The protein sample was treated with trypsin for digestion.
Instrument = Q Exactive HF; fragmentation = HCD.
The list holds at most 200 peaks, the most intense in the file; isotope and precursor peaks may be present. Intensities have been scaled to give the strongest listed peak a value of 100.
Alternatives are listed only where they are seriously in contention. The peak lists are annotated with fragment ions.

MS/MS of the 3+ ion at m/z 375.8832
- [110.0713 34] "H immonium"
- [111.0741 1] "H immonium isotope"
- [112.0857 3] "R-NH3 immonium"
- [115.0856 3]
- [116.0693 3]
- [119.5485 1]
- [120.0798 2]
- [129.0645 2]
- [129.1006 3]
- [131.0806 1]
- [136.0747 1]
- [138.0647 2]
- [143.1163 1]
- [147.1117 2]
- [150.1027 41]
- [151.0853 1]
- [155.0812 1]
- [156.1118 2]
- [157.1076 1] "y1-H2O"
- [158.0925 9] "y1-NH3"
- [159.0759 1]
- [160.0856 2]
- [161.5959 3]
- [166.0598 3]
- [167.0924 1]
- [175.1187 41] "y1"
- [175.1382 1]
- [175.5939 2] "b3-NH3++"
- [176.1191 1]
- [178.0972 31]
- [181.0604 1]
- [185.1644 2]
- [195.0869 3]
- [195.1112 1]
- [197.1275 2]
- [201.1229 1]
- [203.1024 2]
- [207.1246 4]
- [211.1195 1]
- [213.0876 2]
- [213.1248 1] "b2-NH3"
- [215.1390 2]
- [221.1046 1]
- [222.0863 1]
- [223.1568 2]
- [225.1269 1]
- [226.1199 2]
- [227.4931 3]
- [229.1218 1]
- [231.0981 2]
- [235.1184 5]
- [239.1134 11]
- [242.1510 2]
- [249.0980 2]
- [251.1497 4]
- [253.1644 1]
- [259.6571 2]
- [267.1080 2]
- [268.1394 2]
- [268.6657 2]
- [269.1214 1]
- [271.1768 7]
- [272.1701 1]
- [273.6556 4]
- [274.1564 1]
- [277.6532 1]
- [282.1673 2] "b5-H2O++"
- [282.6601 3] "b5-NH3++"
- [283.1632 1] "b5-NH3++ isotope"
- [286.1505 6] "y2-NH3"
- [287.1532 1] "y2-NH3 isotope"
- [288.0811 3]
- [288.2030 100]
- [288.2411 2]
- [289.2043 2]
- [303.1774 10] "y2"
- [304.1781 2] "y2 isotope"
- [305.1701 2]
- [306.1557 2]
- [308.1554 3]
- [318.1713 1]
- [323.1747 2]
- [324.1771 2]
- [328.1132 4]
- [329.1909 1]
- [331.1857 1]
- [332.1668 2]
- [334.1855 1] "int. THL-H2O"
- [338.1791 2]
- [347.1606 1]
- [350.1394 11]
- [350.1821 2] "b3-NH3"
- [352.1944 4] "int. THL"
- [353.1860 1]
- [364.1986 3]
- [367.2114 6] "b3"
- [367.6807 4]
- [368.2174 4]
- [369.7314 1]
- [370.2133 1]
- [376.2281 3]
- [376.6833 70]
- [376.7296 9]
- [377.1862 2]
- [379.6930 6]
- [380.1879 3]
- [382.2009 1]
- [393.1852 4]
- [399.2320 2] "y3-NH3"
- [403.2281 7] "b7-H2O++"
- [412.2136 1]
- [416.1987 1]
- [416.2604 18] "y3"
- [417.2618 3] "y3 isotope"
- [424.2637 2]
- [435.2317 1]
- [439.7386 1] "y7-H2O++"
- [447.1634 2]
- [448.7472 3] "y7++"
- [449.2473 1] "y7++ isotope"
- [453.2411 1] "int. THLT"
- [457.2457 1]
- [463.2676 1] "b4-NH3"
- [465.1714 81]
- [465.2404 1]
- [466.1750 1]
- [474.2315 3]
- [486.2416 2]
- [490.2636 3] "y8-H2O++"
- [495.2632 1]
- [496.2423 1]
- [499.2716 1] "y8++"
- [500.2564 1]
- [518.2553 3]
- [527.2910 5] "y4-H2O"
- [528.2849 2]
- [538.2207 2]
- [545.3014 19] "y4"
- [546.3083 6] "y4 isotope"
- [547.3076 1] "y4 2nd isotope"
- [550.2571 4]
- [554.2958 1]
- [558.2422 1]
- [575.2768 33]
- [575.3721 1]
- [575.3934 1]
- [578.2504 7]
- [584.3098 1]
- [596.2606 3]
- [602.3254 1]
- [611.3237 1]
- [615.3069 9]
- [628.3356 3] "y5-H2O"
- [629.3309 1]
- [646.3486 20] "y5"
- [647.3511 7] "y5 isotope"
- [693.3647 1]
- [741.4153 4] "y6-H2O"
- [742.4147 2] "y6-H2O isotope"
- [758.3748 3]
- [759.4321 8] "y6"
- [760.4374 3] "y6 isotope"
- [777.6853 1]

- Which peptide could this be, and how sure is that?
  KTHLTELQR 0.99

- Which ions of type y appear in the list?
  y1, y2, y3, y4, y5, y6, y7 and y8.